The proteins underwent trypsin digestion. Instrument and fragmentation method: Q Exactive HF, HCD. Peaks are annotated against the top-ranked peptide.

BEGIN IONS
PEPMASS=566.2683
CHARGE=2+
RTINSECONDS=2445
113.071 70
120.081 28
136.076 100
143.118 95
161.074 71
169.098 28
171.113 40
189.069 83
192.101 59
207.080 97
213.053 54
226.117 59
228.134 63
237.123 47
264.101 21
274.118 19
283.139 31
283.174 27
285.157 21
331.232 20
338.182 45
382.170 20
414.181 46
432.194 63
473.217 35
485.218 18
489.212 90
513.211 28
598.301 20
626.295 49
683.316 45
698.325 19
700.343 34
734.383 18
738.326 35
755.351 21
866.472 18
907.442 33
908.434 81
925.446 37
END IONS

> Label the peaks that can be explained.
207.080 -> y2; 264.101 -> y3; 432.194 -> y5; 489.212 -> y6; 171.113 -> b2; 228.134 -> b3; 700.343 -> b8; 925.446 -> b11; 189.069 -> y2-H2O; 513.211 -> b6-NH3; 626.295 -> b7-NH3; 683.316 -> b8-NH3; 907.442 -> b11-H2O; 908.434 -> b11-NH3; 143.118 -> a2; 169.098 -> int(PA); 226.117 -> int(GPA); 283.139 -> int(GPAG); 285.157 -> int(GNI)

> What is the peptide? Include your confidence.
GIGMGNIGPAGMG - almost certain, 99%

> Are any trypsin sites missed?
Count: 0.

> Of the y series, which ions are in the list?
y2, y3, y5 and y6.

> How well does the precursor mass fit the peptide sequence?
theoretical_mz=566.2679; error=+0.7 ppm.